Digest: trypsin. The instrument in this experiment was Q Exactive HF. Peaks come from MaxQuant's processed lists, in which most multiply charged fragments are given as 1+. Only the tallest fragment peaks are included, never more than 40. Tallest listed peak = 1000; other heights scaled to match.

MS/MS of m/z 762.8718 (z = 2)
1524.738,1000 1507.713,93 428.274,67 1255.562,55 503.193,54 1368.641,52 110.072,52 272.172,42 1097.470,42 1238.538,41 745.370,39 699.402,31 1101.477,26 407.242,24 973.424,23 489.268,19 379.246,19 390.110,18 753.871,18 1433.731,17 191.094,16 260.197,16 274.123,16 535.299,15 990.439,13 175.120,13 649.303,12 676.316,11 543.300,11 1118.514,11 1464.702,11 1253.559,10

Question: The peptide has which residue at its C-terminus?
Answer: R, arginine.

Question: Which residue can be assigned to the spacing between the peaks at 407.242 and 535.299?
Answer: The gap is 128.057, which matches glutamine (Q), residue mass 128.059.

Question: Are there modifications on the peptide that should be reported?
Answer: Yep: carbamidomethylation on C6.

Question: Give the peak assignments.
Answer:
110.072  Imm-H
175.120  y1
272.172  y2
379.246  a4
407.242  b4
428.274  y3
535.299  b5
543.300  y4
676.316  y11-NH3²⁺
753.871  prec-H2O²⁺
973.424  y8-NH3
990.439  y8
1097.470  b10
1101.477  y9-NH3
1118.514  y9
1238.538  y10-NH3
1253.559  b11
1255.562  y10
1368.641  y11
1524.738  prec

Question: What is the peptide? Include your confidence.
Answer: GVLHQC[+57.0215]ASEDRPR [99%]

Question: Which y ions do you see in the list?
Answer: y1, y2, y3, y4, y8, y9, y10 and y11.

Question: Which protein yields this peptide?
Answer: Trans-aconitate 2-methyltransferase (tam2, A0ABY3Z067), residues 124 to 136.

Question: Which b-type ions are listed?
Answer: b4, b5, b10 and b11.

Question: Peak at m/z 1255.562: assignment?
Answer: The peak at m/z 1255.562 is the ion y10, which here means the last 10 residues (HQCASEDRPR), charge 1+.